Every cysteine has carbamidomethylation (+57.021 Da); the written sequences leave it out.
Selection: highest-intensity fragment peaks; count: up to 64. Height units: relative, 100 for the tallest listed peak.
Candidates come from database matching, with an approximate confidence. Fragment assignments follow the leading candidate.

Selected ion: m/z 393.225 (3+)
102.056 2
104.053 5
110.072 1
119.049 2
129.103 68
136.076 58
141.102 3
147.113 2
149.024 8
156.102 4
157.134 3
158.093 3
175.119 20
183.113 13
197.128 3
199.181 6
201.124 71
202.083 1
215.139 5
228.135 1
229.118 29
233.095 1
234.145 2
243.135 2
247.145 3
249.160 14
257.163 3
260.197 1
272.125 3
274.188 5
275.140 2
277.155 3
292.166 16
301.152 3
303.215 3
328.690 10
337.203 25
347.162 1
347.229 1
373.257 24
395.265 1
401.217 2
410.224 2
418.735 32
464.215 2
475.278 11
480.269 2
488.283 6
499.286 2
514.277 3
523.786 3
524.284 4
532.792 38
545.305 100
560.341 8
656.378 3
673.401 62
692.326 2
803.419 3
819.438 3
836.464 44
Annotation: 175.119 (y1) | 274.188 (y2) | 373.257 (y3) | 488.283 (y4) | 545.305 (y5) | 673.401 (y6) | 337.203 (y6++) | 836.464 (y7) | 418.735 (y7++) | 475.278 (y8++) | 532.792 (y9++) | 229.118 (b2) | 158.093 (y1-NH3) | 257.163 (y2-NH3) | 656.378 (y6-NH3) | 328.690 (y6-NH3++) | 819.438 (y7-NH3) | 410.224 (y7-NH3++) | 523.786 (y9-H2O++) | 201.124 (a2) | 249.160 (int. IY-CO) | 272.125 (int. GDV) | 277.155 (int. IY) | 292.166 (int. YK) | 301.152 (int. KGD) | 464.215 (int. YKGD) | 136.076 (immonium Y) | 524.284 (y9-H2O++ M+1)
Interpretation: IDIYKGDVVR (confident, 99%)
Calculated monoisotopic mass: 1176.6503 Da; Share of listed intensity explained: 78%; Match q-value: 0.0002; Source protein: Osmiophilic body protein G377 (PF3D7_1250100, Q8I4T3); Residues: 1200-1209

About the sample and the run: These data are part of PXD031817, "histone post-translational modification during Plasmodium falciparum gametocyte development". Sample: Plasmodium falciparum 3D7. Recorded for this sample: strain: 3D7; material: gametocytes; extract: acid-extracted histones, in-gel digest. Proteins were digested with trypsin. Mass spectrometer: Q Exactive Plus.